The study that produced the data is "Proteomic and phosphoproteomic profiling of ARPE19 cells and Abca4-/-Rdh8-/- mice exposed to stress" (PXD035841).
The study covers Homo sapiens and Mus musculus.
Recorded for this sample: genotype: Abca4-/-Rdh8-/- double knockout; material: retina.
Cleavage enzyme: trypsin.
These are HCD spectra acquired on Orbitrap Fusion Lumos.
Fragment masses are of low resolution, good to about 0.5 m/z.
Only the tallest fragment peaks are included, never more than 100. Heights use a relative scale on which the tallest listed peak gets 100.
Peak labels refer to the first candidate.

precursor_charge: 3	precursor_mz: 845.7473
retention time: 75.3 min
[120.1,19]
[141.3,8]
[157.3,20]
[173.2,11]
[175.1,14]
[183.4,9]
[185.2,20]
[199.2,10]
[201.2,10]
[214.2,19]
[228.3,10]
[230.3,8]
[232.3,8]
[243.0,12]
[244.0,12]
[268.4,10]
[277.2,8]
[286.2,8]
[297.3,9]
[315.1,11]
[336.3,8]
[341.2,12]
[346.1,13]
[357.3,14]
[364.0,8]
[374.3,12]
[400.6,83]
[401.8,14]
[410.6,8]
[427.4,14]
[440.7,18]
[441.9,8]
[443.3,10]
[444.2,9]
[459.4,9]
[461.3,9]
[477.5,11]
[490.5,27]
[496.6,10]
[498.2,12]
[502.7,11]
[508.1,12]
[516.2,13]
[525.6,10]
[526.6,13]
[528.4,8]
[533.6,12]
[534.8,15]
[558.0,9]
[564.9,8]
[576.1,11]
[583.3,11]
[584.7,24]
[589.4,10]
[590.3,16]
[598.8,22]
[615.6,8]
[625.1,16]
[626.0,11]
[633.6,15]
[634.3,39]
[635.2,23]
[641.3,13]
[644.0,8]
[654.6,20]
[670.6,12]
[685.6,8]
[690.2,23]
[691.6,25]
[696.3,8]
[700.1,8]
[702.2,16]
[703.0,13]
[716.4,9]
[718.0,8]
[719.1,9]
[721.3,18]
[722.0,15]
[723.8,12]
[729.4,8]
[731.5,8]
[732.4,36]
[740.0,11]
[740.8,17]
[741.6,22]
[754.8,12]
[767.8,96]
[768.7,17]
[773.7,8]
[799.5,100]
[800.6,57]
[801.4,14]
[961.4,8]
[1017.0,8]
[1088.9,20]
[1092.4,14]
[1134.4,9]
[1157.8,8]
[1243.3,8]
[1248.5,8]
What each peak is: 120.1 [imm F], 175.1 [y1], 214.2 [b2], 374.3 [b3], 400.6 [y7++], 443.3 [b4-H2O], 461.3 [b4], 576.1 [b5], 670.6 [y13++], 690.2 [b6], 740.8 [b13++], 767.8 [b14-H2O++], 799.5 [y7], 800.6 [y7 isotope]
Assignment: VNC(+57.02)SDNEFTQALTAAIPPESLTR via the M+1 peak
Confidence: leaning
Other contenders: VNC(+57.02)SDN(+0.98)EFTQALTAAIPPESLTR (doubtful); VNC(+57.02)SDNEFTQ(+0.98)ALTAAIPPESLTR (doubtful)
Protein's organism: Mus musculus
Neutral mass: 2534.220 Da (M+1 peak)